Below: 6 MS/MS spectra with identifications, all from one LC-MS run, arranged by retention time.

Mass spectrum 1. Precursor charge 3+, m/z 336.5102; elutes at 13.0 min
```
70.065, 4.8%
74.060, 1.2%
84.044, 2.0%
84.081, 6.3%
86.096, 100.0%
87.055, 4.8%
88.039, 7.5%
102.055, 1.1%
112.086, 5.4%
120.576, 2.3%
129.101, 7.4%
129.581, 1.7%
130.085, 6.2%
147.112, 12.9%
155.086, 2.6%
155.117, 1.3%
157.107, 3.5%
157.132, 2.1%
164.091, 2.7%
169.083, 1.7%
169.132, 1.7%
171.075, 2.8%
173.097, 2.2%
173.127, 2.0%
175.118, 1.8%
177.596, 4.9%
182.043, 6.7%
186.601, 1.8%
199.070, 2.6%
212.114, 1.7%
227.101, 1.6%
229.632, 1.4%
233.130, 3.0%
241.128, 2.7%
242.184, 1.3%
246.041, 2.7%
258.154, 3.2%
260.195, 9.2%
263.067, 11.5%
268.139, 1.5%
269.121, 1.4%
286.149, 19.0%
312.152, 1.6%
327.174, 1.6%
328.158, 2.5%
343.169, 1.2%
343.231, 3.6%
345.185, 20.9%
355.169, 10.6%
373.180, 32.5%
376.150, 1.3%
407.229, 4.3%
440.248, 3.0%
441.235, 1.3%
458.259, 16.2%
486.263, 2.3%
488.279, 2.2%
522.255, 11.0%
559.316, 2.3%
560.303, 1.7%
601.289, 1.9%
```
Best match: RESLDM[Oxidation]IK
Estimated probability: 0.99
Modified residues: oxidation on M6
Error: -2.9 ppm
Peak annotations:
y(1)++ 74.060
Imm-E-H2O 84.044
Imm-K-NH3 84.081
Imm-L/I 86.096
Imm-D 88.039
Imm-E 102.055
Imm-R-NH3 112.086
y(1)-H2O 129.101
y(1)-NH3 130.085
y(1) 147.112
y(2)-H2O 242.184
a(2) 258.154
y(2) 260.195
internal DM[Oxidation] 263.067
b(2)-H2O 268.139
b(2)-NH3 269.121
b(2) 286.149
y(3)-CH4SO 343.231
a(3) 345.185
b(3)-H2O 355.169
b(3) 373.180
internal LDM[Oxidation] 376.150
y(3) 407.229
y(4)-CH4SO 458.259
b(4) 486.263
y(4) 522.255
b(5) 601.289

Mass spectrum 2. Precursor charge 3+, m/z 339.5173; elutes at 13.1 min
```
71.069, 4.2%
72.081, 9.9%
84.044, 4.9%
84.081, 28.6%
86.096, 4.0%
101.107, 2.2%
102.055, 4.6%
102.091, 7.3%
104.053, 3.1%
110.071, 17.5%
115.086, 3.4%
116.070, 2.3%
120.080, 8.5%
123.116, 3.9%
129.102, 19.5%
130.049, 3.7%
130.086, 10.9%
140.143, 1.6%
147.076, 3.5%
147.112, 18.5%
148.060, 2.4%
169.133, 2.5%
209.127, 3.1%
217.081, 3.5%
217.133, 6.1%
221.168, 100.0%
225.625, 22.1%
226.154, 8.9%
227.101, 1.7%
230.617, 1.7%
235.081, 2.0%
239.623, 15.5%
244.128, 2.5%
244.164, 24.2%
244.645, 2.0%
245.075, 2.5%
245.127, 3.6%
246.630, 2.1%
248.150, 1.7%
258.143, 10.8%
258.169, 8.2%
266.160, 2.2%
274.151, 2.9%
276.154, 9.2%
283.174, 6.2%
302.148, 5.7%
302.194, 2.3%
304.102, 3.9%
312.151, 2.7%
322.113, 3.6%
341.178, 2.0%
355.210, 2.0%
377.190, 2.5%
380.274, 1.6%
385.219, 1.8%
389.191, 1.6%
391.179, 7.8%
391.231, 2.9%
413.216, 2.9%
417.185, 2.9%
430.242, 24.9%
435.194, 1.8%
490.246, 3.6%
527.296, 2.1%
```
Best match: KPFGPVDEK
Estimated probability: 0.99
Modified residues: none
Error: -3.7 ppm
Peak annotations:
Imm-V 72.081
Imm-E-H2O 84.044
Imm-K-NH3 84.081
a(1) 101.107
Imm-E 102.055
Imm-F 120.080
y(1)-H2O 129.102
y(1)-NH3 130.086
y(1) 147.112
b(2)-NH3 209.127
b(2) 226.154
y(2)-H2O 258.143
y(2) 276.154
internal PFG 302.148
internal PVD 312.151
b(3)-H2O 355.210
y(3) 391.179
b(4)-NH3 413.216
b(4) 430.242
y(4) 490.246
b(5) 527.296

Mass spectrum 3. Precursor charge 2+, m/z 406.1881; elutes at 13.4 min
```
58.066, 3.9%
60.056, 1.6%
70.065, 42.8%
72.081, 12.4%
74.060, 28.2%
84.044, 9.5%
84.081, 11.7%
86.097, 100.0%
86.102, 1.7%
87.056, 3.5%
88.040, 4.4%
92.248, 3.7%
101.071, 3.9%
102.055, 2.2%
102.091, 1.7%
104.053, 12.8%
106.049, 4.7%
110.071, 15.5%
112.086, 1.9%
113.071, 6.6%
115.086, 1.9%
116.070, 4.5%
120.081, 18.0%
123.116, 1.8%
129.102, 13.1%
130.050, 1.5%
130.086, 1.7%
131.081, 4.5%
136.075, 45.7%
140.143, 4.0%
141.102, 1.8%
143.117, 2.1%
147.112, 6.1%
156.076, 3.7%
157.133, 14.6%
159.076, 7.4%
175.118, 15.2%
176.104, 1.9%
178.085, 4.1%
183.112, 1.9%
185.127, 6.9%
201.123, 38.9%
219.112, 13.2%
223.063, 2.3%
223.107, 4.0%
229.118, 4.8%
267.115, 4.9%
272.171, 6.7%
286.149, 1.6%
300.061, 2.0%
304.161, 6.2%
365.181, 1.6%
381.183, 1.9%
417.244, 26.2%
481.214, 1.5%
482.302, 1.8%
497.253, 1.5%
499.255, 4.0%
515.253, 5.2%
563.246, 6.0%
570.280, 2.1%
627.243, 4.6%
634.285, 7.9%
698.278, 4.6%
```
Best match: LAM[Oxidation]DM[Oxidation]AK
Estimated probability: 0.95
Modified residues: oxidation on M3 and oxidation on M5
Error: +0.1 ppm
Peak annotations:
Imm-K-NH3 84.081
Imm-L/I 86.097
Imm-D 88.040
Imm-M 104.053
y(1)-H2O 129.102
y(1)-NH3 130.086
y(1) 147.112
a(2) 157.133
b(2) 185.127
y(2)-NH3 201.123
a(3) 304.161
y(3) 365.181
y(5)-CH4SO 563.246
y(5) 627.243
y(6)-CH4SO 634.285
y(6) 698.278

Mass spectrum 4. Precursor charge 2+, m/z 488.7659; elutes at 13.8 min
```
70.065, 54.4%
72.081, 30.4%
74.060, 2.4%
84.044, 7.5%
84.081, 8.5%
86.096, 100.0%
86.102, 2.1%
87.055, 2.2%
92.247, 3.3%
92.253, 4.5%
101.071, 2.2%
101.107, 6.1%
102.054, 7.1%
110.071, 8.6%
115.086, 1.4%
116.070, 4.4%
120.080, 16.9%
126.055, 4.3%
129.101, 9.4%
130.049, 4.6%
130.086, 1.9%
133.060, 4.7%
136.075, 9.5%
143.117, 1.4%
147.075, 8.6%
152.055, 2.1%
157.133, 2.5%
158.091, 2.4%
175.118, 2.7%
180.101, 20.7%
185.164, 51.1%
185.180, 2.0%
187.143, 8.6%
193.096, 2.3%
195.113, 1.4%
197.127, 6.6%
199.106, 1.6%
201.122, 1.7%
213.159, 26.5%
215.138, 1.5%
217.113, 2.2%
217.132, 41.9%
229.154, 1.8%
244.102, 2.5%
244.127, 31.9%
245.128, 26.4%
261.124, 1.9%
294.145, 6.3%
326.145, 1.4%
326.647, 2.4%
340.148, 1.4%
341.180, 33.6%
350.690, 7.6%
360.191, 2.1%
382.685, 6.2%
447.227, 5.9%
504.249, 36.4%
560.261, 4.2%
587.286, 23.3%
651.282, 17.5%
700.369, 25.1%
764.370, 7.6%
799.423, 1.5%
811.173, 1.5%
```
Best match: LVIM[Oxidation]GGSAGR
Estimated probability: 0.99
Modified residues: oxidation on M4
Error: +0.1 ppm
Peak annotations:
Imm-V 72.081
Imm-L/I 86.096
y(1)-NH3 158.091
y(1) 175.118
a(2) 185.164
b(2) 213.159
y(7)-CH4SO++ 294.145
y(7)++ 326.145
y(8)-CH4SO++ 350.690
internal VIM[Oxidation] 360.191
y(8)++ 382.685
y(5) 447.227
y(6) 504.249
y(7)-CH4SO 587.286
y(7) 651.282
y(8)-CH4SO 700.369
y(8) 764.370

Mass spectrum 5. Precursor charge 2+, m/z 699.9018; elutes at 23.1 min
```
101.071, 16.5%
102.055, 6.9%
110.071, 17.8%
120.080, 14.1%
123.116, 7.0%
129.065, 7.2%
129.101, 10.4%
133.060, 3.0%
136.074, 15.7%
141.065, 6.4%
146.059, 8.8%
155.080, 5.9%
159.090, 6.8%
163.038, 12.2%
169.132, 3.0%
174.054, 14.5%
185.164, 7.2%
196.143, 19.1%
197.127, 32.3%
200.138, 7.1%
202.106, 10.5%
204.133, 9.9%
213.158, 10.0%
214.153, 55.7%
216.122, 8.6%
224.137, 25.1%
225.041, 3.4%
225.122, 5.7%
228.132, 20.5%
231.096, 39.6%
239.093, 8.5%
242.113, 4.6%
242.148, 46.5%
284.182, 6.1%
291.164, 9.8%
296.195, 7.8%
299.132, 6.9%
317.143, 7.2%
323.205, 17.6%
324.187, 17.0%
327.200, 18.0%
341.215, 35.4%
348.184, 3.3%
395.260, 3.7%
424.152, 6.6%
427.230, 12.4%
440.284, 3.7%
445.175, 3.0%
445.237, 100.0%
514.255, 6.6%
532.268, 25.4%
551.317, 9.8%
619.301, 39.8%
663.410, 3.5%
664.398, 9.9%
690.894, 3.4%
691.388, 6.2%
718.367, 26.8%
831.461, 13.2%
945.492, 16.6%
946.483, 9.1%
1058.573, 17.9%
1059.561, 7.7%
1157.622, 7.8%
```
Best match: QLVLNLVSSPGSGK
Estimated probability: 0.99
Modified residues: none
Error: +0.9 ppm
Peak annotations:
a(1) 101.071
y(1)-H2O 129.101
internal PG 155.080
internal LV-CO 185.164
internal LN-CO 200.138
y(2) 204.133
internal LV 213.158
a(2) 214.153
b(2)-H2O 224.137
b(2)-NH3 225.122
internal LN 228.132
internal SPG 242.113
b(2) 242.148
y(3) 291.164
internal PGSG 299.132
b(3)-H2O 323.205
b(3)-NH3 324.187
internal VLN 327.200
b(3) 341.215
y(4) 348.184
y(5)-H2O 427.230
internal LVLN 440.284
y(5) 445.237
y(6)-H2O 514.255
y(6) 532.268
b(5)-NH3 551.317
y(7) 619.301
b(6)-H2O 663.410
b(6)-NH3 664.398
parent-H2O++ 690.894
parent-NH3++ 691.388
y(8) 718.367
y(10) 945.492
y(11) 1058.573

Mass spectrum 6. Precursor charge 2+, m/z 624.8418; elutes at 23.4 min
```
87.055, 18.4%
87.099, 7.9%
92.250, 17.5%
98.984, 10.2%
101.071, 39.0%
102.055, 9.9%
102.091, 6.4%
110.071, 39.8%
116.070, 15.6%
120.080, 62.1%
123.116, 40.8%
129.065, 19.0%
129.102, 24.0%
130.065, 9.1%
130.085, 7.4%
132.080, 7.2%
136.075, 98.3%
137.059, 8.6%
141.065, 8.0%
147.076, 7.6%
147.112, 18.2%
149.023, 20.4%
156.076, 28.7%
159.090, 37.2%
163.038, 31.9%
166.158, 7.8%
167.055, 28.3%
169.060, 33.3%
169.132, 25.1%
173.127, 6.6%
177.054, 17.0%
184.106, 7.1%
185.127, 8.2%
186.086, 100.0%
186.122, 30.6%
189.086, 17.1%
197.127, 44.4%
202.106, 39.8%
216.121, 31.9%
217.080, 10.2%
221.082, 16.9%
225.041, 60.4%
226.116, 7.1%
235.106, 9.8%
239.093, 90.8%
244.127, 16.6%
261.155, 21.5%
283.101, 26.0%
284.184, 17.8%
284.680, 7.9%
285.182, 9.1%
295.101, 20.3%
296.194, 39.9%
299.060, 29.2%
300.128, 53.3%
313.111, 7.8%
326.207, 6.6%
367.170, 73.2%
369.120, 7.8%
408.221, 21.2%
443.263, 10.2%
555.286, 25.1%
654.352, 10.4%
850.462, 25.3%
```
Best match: GQNVPVVFFNK
Estimated probability: 0.98
Modified residues: none
Error: +2.2 ppm
Peak annotations:
Imm-N 87.055
Imm-Q 101.071
Imm-F 120.080
y(1)-H2O 129.102
y(1)-NH3 130.085
y(1) 147.112
b(2)-NH3 169.060
b(2) 186.086
y(2)-NH3 244.127
y(2) 261.155
b(3)-NH3 283.101
internal VPV 296.194
b(3) 300.128
y(3) 408.221
internal PVVF 443.263
y(4) 555.286
y(5) 654.352

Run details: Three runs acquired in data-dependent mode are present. The peptides come from proteins digested with trypsin. Fragmentation type: HCD.